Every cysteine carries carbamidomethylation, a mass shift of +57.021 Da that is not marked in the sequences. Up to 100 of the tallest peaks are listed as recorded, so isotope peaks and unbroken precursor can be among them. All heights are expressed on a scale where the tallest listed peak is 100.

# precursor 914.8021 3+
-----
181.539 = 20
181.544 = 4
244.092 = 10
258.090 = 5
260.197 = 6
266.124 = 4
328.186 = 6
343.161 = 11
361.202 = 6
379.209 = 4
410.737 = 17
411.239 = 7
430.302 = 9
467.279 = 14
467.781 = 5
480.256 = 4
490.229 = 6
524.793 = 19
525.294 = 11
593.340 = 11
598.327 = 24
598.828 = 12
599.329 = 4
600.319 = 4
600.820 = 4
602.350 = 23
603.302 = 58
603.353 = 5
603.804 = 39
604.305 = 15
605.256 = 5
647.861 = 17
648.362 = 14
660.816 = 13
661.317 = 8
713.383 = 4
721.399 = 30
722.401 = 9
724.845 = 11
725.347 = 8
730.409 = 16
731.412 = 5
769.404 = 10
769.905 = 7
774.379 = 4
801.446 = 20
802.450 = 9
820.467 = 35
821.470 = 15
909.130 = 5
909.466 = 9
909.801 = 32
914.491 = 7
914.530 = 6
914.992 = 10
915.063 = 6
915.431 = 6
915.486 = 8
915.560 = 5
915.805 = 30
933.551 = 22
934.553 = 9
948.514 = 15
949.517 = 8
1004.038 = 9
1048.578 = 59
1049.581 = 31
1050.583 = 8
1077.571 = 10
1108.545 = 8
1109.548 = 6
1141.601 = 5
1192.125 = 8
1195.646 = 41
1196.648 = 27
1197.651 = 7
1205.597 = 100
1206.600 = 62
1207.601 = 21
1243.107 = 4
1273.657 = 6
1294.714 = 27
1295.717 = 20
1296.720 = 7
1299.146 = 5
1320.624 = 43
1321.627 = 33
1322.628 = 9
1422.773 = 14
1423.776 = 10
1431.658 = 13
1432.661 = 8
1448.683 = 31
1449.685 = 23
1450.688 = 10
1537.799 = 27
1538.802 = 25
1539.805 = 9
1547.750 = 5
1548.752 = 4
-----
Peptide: HQLTLQVLDFVQDPCFAQGDGLIK
Match confidence: almost certain, 99%
PTMs: only the fixed ones
Elemental formula: C123H192N32O37S
Calculated mass: 2741.3847 Da
Share of listed intensity explained: 86%
Bonds covered: 19 of 23
Protein match: 26S proteasome non-ATPase regulatory subunit 13 (PSMD13, Q9UNM6)
Position in protein: 35-58
Cleavage: one end was not made by the enzyme
Peak labels: 244.092 internal QD; 258.090 internal PC; 260.197 y2; 266.124 b2; 328.186 internal VLD; 343.161 internal VQD; 361.202 b6++; 379.209 b3; 410.737 b7++; 411.239 b7++ isotope; 430.302 y4; 467.279 b8++; 467.781 b8++ isotope; 480.256 b4; 490.229 internal DFVQ; 524.793 b9++; 525.294 b9++ isotope; 593.340 b5; 598.327 b10++; 598.828 b10++ isotope; 599.329 b10++ 2nd isotope; 602.350 y6; 603.302 y11++; 603.353 y6 isotope; 603.804 y11++ isotope; 604.305 y11++ 2nd isotope; 647.861 b11++; 648.362 b11++ isotope; 660.816 y12++; 661.317 y12++ isotope; 713.383 y7-NH3; 721.399 b6; 722.401 b6 isotope; 724.845 y13++; 725.347 y13++ isotope; 730.409 y7; 731.412 y7 isotope; 769.404 b13++; 769.905 b13++ isotope; 774.379 y14++; 801.446 y8; 802.450 y8 isotope; 820.467 b7; 821.470 b7 isotope; 933.551 b8; 934.553 b8 isotope; 948.514 y9; 949.517 y9 isotope; 1048.578 b9; 1049.581 b9 isotope; 1050.583 b9 2nd isotope; 1108.545 y10; 1109.548 y10 isotope; 1195.646 b10; 1196.648 b10 isotope; 1197.651 b10 2nd isotope; 1205.597 y11; 1206.600 y11 isotope; 1207.601 y11 2nd isotope; 1294.714 b11; 1295.717 b11 isotope; 1296.720 b11 2nd isotope; 1320.624 y12; 1321.627 y12 isotope; 1322.628 y12 2nd isotope; 1422.773 b12; 1423.776 b12 isotope; 1431.658 y13-NH3; 1432.661 y13-NH3 isotope; 1448.683 y13; 1449.685 y13 isotope; 1450.688 y13 2nd isotope; 1537.799 b13; 1538.802 b13 isotope; 1539.805 b13 2nd isotope; 1547.750 y14; 1548.752 y14 isotope

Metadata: Source organism: Homo sapiens. Recorded for this sample: treatment: in situ SDA crosslinking with UV; fraction: SEC fraction 6. Proteolysis: trypsin. For these measurements the instrument was Orbitrap Eclipse.